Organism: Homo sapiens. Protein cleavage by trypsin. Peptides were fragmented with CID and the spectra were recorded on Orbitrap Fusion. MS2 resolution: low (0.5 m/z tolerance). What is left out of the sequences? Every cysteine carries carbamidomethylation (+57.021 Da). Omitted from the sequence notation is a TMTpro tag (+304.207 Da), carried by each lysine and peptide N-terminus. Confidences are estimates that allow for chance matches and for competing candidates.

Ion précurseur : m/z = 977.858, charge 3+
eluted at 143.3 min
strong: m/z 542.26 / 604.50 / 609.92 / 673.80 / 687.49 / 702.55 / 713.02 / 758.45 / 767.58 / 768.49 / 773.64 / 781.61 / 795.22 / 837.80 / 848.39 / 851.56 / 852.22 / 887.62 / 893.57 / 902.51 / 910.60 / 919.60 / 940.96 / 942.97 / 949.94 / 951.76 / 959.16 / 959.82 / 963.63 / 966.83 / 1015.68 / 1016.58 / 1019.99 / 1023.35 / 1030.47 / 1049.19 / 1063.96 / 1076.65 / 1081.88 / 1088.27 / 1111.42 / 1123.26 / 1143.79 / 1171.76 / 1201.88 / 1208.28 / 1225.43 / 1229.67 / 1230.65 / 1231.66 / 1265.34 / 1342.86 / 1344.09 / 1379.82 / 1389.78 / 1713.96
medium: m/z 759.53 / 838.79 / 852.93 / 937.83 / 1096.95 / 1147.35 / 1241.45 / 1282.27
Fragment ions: 687.49 is y6, 758.45 is y7, 1015.68 is y9, 1229.67 is y11, 1342.86 is y12, 1713.96 is y15, 609.92 is b8 2+, 673.80 is b9 2+, 702.55 is b10 2+, 795.22 is b11 2+, 852.22 is b12 2+, 902.51 is b13 2+, 959.16 is b14 2+, 1023.35 is b15 2+, 1123.26 is b17 2+, 1208.28 is b19 2+, 1265.34 is b20 2+, 887.62 is y8 or b5-H2O, 1230.65 is y11 13C
Interpretation: RVEESVVN[Deamidated]QGWITLQEAGINLDR
Probability correct: 0.85
Elemental formula: C121[13C]7H208N34[15N]2O42 | Intensity explained: 37% | Backbone bonds with an ion: 12 of 22 | Protein: Bifunctional ligase/repressor BirA (birA, P06709) | Protein positions: 213-235 | Protein's organism: Escherichia coli | Measured neutral mass: 2930.552 Da | Residues the ladder does not order: R1-N8, G18-I19, L21-R23